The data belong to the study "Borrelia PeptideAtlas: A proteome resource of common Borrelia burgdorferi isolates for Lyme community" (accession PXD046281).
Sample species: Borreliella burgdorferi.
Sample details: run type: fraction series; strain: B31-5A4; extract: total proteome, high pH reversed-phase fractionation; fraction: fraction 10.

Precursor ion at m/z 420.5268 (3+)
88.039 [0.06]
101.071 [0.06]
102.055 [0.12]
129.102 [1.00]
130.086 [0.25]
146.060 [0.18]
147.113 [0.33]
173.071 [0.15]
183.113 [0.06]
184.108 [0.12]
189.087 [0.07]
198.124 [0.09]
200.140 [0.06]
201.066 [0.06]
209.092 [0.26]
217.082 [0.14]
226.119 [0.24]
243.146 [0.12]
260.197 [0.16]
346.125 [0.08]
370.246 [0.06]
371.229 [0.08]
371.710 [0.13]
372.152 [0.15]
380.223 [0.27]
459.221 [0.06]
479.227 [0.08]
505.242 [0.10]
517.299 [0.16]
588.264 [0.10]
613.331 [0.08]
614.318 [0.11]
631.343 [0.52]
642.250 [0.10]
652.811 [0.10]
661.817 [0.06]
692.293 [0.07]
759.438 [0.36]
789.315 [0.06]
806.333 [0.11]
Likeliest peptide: none found
Measured neutral mass: 1258.559 Da